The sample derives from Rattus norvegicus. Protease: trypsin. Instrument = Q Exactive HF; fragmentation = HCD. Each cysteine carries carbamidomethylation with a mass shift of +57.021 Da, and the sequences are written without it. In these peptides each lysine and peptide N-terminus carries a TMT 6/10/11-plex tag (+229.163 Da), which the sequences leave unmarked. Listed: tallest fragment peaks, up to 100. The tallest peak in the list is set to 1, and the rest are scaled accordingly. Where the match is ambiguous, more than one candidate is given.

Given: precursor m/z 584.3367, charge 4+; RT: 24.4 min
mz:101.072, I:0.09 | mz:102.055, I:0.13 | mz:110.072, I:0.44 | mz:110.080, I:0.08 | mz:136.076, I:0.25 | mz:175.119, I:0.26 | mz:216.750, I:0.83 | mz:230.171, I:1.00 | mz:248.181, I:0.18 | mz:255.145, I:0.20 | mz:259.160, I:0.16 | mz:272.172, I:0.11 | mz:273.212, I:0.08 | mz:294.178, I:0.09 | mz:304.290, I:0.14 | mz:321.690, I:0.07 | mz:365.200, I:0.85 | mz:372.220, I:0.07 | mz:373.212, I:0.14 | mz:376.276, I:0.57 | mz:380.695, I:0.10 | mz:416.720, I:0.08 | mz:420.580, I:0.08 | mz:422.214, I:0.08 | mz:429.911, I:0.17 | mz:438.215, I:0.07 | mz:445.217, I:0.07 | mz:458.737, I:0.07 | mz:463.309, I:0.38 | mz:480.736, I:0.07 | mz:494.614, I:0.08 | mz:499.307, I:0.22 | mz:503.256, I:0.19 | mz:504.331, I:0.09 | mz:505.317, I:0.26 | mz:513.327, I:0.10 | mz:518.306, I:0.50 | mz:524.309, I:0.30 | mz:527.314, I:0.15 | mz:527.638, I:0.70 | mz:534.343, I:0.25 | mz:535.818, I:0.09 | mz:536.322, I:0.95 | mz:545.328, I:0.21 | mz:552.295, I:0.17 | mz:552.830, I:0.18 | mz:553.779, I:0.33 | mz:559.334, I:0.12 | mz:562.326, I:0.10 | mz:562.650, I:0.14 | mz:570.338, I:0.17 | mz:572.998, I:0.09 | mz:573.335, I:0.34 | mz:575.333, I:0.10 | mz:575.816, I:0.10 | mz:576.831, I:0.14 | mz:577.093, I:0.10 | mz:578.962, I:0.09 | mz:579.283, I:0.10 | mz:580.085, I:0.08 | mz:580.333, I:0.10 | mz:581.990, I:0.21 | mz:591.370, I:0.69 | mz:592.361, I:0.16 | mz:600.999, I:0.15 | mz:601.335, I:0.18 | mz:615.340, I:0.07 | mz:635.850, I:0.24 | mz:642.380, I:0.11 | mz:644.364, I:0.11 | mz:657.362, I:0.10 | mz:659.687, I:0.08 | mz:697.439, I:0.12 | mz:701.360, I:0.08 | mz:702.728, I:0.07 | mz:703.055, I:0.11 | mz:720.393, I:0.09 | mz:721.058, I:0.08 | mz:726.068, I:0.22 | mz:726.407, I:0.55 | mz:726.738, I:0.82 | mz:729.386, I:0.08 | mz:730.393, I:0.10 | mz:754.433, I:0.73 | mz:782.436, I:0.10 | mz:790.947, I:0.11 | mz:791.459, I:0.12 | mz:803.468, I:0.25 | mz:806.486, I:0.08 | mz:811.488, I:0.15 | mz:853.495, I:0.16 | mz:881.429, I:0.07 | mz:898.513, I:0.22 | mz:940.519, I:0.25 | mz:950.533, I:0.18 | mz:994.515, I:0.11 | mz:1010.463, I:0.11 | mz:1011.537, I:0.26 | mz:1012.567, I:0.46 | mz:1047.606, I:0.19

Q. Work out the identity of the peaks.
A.
m/z 230.171: tag ion
m/z 365.200: b4++
m/z 754.433: y5+
m/z 527.638: b10+++
m/z 591.370: y4+
m/z 376.276: y1+
m/z 463.309: y2+
m/z 524.309: y8++
m/z 534.343: y3+
m/z 136.076: Imm-Y
m/z 803.468: y11++
m/z 635.850: b7-NH3++
m/z 499.307: b2-H2O+
m/z 581.990: b11+++
m/z 1047.606: y8+
m/z 601.335: b12+++ M+1
m/z 950.533: y7+
m/z 429.911: b7+++
m/z 259.160: b2++
m/z 853.495: y6+
m/z 600.999: b12+++
m/z 790.947: b10++
m/z 644.364: b7++
m/z 580.333: p-NH3++++ M+1
m/z 782.436: b10-NH3++
m/z 729.386: b4+
m/z 422.214: b5++
m/z 494.614: b9+++
m/z 580.085: p-NH3++++

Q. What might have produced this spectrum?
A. MRPDNSKPPVYGASK
ID confidence: 0.99

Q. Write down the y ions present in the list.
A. y1, y2, y3, y4, y5, y6, y7, y8 and y11.